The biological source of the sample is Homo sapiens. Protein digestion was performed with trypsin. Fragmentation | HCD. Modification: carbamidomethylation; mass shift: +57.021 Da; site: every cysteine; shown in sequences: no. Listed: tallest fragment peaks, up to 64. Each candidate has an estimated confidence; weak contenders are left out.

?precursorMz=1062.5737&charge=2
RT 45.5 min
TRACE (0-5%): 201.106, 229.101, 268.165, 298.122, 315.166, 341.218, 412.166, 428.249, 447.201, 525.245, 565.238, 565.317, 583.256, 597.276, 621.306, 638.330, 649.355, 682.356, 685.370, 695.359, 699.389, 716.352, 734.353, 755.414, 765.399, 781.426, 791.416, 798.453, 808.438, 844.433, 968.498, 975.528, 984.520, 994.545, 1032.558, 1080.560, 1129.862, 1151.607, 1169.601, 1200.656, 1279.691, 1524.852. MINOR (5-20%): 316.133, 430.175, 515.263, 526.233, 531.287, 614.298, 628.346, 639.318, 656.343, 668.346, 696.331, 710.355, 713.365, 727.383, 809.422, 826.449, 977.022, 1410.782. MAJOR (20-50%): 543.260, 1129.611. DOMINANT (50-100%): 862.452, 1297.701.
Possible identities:
  VAPMSNLLPAPGLPPHGQQAK isolated at M+1 (90%)
Modifications: none
Monoisotopic mass: 2122.1357 Da
Protein's organism: Homo sapiens
Residues the ladder does not order: V1-A2, M4-L7, G17-K21
Peak annotations: 201.106 [PM-CO internal] | 229.101 [PM internal] | 268.165 [b3] | 298.122 [PMS-H2O internal] | 315.166 [SNL internal] | 316.133 [PMS internal] | 341.218 [NLL internal] | 428.249 [SNLL internal] | 430.175 [PMSN internal] | 531.287 [y5] | 543.260 [PMSNL internal] | 583.256 [b6-NH3] | 649.355 [y13++] | 656.343 [PMSNLL internal] | 668.346 [y6] | 685.370 [a7] | 695.359 [b7-H2O] | 696.331 [b7-NH3] | 713.365 [b7] | 765.399 [y7] | 798.453 [a8] | 808.438 [b8-H2O] | 809.422 [b8-NH3] | 826.449 [b8] | 862.452 [y8] | 975.528 [y9] | 977.022 [y19++] | 994.545 [b10] | 1032.558 [y10] | 1129.611 [y11] | 1200.656 [y12] | 1297.701 [y13] | 1410.782 [y14]